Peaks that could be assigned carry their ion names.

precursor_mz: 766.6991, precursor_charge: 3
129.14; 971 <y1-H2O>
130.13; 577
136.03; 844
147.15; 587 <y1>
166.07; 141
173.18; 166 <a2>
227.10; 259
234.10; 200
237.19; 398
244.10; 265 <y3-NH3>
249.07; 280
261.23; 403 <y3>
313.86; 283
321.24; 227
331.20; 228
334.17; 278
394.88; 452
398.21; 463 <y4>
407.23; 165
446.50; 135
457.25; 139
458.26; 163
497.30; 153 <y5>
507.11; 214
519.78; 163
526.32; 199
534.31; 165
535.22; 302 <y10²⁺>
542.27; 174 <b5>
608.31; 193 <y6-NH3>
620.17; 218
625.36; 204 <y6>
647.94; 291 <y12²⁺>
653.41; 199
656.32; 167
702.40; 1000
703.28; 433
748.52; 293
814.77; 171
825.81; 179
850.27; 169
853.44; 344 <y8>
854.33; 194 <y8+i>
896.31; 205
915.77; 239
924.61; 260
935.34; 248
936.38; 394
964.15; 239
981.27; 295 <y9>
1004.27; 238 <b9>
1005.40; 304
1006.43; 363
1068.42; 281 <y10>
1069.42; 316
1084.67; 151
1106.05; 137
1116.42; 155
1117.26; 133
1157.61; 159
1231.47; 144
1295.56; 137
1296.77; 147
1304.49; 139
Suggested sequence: ISFGHIDM[Oxidation]SPESQDLQVHGGK
Match probability: 99%
Calculated monoisotopic mass: 2297.0746 Da; Precursor error: +0.4 ppm; Backbone bonds with an ion: 10 of 20; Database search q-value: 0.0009; Neutral mass: 2297.075 Da; Order taken from the database: I1-H5, I6-S9, P10-E11, D14-L15

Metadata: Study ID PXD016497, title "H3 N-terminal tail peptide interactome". This one is from Xenopus laevis. Experimental condition: material: egg extract; extract: biotinylated H3.3 N-terminal tail peptide pull-down, streptavidin beads. Peptides were produced with trypsin as the protease. Instrument used: Orbitrap Fusion. Fragmentation used: HCD. Fragments were measured at unit resolution, so match them within 0.5 m/z.